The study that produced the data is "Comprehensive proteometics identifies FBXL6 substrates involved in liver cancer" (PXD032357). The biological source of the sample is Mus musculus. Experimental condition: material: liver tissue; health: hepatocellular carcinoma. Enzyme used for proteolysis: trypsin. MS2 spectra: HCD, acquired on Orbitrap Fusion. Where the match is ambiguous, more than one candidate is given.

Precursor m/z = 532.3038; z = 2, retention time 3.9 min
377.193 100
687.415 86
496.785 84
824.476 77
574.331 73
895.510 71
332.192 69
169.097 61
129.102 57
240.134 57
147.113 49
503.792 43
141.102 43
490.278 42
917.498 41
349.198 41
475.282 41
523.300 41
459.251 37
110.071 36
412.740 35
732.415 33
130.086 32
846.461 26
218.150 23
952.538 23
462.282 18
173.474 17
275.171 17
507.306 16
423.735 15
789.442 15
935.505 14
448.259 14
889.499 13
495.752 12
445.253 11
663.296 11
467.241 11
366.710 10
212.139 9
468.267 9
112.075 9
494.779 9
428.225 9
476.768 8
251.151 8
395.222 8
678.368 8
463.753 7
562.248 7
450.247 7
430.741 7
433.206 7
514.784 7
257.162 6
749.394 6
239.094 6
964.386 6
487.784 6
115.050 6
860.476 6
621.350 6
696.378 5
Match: KM[Oxidation]TLK[GG]ANK
Chance of being right: 60%
Not ruled out: KM[Oxidation]TLK[GG]NAK - 20%
These differ by one swap of neighbours.
Precursor neutral mass: 1062.593 Da
Annotated peaks, assuming the first: y1-H2O+ 129.102; y1-NH3+ 130.086; y1+ 147.113; b2-CH4SO+ 212.139; y3+ 332.192; a3+ 349.198; b5++ 366.710; b3+ 377.193; b7-H2O++ 450.247; b7++ 459.251; a4+ 462.282; b4+ 490.278; precursor-H2O++ 523.300; y4+ 574.331; y5+ 687.415; b5+ 732.415; a7+ 889.499; b7+ 917.498; y7+ 935.505